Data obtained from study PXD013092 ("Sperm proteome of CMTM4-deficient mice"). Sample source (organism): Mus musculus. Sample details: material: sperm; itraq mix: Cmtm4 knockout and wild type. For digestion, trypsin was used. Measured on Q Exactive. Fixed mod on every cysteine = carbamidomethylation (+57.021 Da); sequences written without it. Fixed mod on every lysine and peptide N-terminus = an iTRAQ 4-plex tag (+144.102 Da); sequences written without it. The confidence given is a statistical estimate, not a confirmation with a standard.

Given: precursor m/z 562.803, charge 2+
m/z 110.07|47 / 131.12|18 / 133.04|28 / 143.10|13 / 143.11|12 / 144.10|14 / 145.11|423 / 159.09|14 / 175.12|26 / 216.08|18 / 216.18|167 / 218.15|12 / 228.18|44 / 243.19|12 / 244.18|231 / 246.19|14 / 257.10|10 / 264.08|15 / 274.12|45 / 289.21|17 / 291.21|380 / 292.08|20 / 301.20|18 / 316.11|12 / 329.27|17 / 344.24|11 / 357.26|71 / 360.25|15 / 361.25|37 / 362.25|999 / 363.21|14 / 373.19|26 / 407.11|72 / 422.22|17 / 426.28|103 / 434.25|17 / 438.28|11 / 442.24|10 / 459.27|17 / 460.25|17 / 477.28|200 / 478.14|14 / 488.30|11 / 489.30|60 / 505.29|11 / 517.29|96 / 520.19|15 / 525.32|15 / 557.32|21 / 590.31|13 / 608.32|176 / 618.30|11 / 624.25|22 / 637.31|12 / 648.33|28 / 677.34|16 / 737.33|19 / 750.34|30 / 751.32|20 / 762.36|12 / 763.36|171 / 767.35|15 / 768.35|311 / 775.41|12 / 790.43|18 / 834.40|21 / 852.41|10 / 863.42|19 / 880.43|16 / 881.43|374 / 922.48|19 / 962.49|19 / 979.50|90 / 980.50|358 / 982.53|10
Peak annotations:
m/z 291.21: y1
m/z 362.25: y2
m/z 477.28: y3
m/z 608.32: y4
m/z 768.35: y5
m/z 881.43: y6
m/z 244.18: b1
m/z 357.26: b2
m/z 517.29: b3
m/z 648.33: b4
m/z 763.36: b5
m/z 834.40: b6
m/z 344.24: y2-H2O
m/z 459.27: y3-H2O
m/z 460.25: y3-NH3
m/z 590.31: y4-H2O
m/z 750.34: y5-H2O
m/z 751.32: y5-NH3
m/z 863.42: y6-H2O
m/z 216.18: a1
m/z 329.27: a2
m/z 489.30: a3
m/z 264.08: CM-CO internal
m/z 274.12: LC internal
m/z 292.08: CM internal
m/z 407.11: CMD internal
m/z 478.14: CMDA internal
m/z 520.19: LCMD internal
m/z 133.04: imm. C(cam)
m/z 145.11: tag ion
Candidate: VLCMDAK
Confidence in the match: very high, 99%
Modifications: only the fixed ones
Calculated mass: 1123.5973 Da
Backbone bonds with an ion: 6 of 6
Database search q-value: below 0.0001
Taxon: Mus musculus
Order taken from the database: none